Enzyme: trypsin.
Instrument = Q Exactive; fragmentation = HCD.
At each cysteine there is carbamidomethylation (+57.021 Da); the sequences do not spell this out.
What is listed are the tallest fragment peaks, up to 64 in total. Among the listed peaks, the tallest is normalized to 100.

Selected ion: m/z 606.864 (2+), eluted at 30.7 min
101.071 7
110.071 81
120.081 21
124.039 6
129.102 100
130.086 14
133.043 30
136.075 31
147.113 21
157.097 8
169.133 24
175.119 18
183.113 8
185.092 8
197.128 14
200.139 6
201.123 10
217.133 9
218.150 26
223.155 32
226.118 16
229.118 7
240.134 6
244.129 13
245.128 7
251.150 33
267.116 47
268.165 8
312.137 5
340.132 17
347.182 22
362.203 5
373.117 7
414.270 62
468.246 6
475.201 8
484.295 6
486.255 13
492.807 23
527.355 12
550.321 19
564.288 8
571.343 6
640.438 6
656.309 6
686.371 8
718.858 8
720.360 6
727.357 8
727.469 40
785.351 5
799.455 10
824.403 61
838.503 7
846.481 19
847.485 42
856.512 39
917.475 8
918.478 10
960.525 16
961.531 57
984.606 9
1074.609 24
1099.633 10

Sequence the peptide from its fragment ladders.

The precursor, m/z 606.864 with charge state 2+, has neutral mass 1211.713 Da.

y ladder, read from the C-terminal end, beginning with water plus a proton (19.018):
y1 147.113: +128.095 = K
y2 218.150: +71.037 = A
y4 414.270: +196.120 = maybe P + V; order not shown
y5 527.355: +113.085 = L/I
y6 640.438: +113.083 = L/I
y7 727.469: +87.031 = S
y8 856.512: +129.043 = E
y9 984.606: +128.094 = K
y10 1099.633: +115.027 = maybe D
Subtract the last y ion from the whole peptide (MH+): 113.09 = L/I

The b ions, taken from the N-terminus, build up from a proton (1.007):
b2 229.118: +228.111 = maybe D + L/I, or E + V, or M + P; order not shown
b4 486.255: +257.137 = maybe E + K, or R + T; order not shown
b6 686.371: +200.116 = maybe L/I + S, or T + V; order not shown
b7 799.455: +113.084 = L/I

Reading, N- to C-terminus: L{115.027}KESLL{196.120}AK (unresolved stretches are given as masses). Each L may be isoleucine.

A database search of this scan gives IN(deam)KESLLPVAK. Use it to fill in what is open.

The gap of 115.027 is N(deam), calculated 115.027.
The gap of 196.120 is PV, calculated 196.121.
Its calculated mass is 1211.713 Da, and the precursor gives 1211.713.

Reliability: almost certain
Assigned peaks:
- 129.102: y(1)-H2O
- 130.086: y(1)-NH3
- 147.113: y(1)
- 200.139: y(2)-H2O
- 201.123: a(2)
- 218.150: y(2)
- 229.118: b(2)
- 268.165: internal-PVA
- 414.270: y(4)
- 468.246: b(4)-H2O
- 484.295: y(9)-NH3++
- 486.255: b(4)
- 492.807: y(9)++
- 527.355: y(5)
- 550.321: y(10)++
- 640.438: y(6)
- 686.371: b(6)
- 727.469: y(7)
- 799.455: b(7)
- 838.503: y(8)-H2O
- 856.512: y(8)
- 984.606: y(9)
- 1099.633: y(10)